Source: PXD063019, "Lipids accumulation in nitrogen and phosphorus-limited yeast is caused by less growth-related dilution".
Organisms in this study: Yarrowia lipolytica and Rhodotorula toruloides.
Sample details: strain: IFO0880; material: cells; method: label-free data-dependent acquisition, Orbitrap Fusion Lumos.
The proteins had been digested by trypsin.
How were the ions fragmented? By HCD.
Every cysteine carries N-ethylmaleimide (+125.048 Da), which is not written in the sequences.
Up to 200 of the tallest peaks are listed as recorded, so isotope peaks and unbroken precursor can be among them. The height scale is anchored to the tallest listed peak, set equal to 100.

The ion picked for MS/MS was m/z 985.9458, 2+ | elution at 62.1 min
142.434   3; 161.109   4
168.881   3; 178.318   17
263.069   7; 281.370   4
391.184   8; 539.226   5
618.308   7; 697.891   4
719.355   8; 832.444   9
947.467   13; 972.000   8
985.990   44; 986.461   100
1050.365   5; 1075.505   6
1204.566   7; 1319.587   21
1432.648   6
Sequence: LYDM[Oxidation]LDEQDLTNLDEK (very high)
Chemical formula: C83H131N19O34S
Explained intensity: 33%
Backbone bonds with an ion: 9 of 15
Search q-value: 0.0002
Precursor neutral mass: 1969.877 Da
Ion assignments: y11 at 1319.587, y8 at 947.467, y7 at 832.444, y6 at 719.355, y3 at 391.184, y10 at 1204.566, internal DM[Oxidation] at 263.069, y5 at 618.308, y12 at 1432.648, y9 at 1075.505, b4 at 539.226